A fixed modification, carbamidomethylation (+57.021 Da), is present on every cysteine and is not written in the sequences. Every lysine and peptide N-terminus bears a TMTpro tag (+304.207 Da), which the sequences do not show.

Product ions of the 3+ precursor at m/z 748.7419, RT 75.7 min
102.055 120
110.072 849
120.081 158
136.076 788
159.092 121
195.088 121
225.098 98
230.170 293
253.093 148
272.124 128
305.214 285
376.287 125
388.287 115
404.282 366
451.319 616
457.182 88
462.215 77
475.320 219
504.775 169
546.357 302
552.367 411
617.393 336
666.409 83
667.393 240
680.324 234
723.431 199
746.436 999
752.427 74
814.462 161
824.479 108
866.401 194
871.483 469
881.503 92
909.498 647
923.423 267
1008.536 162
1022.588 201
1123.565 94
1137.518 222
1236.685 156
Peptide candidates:
- VAAAEYIVDHGFDTK (99%)
Theoretical neutral mass: 2243.2083 Da
Matched intensity: 81%
Backbone bonds with an ion: 14 of 14
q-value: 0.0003
Precursor neutral mass: 2243.204 Da
Order not fixed by the main ion series: none
Annotation: 451.319 = y1, 552.367 = y2, 667.393 = y3, 814.462 = y4, 871.483 = y5, 1008.536 = y6, 504.775 = y6++, 1123.565 = y7, 404.282 = b1, 475.320 = b2, 546.357 = b3, 617.393 = b4, 746.436 = b5, 909.498 = b6, 1022.588 = b7, 1236.685 = b9, 376.287 = a1, 881.503 = a6, 195.088 = internal HG, 225.098 = internal DH-CO, 253.093 = internal DH, 272.124 = internal AAE, 457.182 = internal DHGF, 102.055 = Imm-E, 110.072 = Imm-H, 120.081 = Imm-F, 136.076 = Imm-Y, 305.214 = whole tag

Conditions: The specimen is from Arabidopsis thaliana. The sample: material: seedlings; medium: MS solid medium. The proteins were cleaved with trypsin. Instrument used: Q Exactive HF. Fragmentation used: HCD.